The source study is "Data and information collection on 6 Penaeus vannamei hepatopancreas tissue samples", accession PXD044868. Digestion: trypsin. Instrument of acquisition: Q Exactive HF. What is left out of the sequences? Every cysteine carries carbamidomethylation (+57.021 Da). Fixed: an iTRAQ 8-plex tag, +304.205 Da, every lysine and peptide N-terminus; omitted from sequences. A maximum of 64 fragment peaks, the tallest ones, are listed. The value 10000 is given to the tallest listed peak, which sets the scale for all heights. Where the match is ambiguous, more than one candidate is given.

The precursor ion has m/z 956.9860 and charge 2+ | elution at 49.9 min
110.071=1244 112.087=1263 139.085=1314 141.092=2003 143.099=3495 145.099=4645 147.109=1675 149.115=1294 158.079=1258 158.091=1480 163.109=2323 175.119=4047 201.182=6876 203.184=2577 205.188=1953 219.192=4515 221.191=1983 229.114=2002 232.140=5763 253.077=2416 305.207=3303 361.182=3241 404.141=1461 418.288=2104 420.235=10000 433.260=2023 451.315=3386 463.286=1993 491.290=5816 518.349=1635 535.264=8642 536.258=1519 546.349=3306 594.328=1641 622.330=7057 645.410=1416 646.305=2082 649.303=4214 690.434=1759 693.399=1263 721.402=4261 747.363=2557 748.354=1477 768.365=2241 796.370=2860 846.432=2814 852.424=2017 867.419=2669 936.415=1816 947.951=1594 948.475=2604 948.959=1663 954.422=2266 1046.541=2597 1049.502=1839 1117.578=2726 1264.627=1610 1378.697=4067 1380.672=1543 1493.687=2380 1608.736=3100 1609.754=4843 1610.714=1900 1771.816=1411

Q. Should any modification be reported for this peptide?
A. Negative.

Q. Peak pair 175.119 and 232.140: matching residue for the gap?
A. The interval measures 57.021 and matches glycine (G), residue mass 57.021.

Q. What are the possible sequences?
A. DDNFASIVTGVEEGR [99%]

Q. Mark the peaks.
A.
imm(R-NH3) 112.087
y1-NH3 158.091
y1 175.119
y2 232.140
y3 361.182
b1 420.235
b2 535.264
y6 646.305
b3 649.303
y7 747.363
b4 796.370
y8 846.432
b5 867.419
precursor-NH3 2+ 948.475
y10 1046.541
b7-H2O 1049.502
y11 1117.578
y13 1378.697

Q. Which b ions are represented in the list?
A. b1, b2, b3, b4 and b5.

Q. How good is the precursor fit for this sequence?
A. +4.9 ppm, based on a calculated m/z of 956.9813.

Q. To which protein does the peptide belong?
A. Na(+)/K(+)-exchanging ATPase (C7M84_013239, A0A423SWH3), residues 942 to 956 (not unique: other genes encoding it, 3).